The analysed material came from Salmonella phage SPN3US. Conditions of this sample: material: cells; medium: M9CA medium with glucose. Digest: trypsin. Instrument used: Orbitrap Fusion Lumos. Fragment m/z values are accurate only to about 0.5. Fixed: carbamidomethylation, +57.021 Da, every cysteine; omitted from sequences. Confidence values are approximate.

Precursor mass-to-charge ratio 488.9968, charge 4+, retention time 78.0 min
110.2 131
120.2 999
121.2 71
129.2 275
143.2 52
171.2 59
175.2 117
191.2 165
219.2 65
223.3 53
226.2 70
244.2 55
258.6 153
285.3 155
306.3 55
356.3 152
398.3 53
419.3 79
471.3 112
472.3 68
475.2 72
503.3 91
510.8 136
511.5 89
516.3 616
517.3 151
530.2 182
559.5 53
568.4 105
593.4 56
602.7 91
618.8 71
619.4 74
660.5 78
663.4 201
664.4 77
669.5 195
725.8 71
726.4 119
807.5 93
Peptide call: FAFHITTDGGDKFPLMR
How sure: 99%
PTMs: none
Calculated mass: 1951.9615 Da
Error: -1.7 ppm
Matched intensity: 69%
Bond coverage: 13 of 16
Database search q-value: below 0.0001
Protein: Putative thymidylate kinase (SPN3US_0100, G5DEJ3)
Protein's organism: Salmonella phage
Ion assignments: 120.2 Imm-F, 175.2 y1+, 191.2 a2+, 219.2 b2+, 258.6 y4++, 306.3 y2+, 419.3 y3+, 475.2 a4+, 503.3 b4+, 510.8 y9++, 516.3 y4+, 517.3 y4+ M+1, 530.2 y14+++, 559.5 y10-H2O++, 568.4 y10++, 602.7 y16+++, 618.8 y11++, 660.5 y12-H2O++, 663.4 y5+, 664.4 y5+ M+1, 669.5 y12++, 725.8 y13++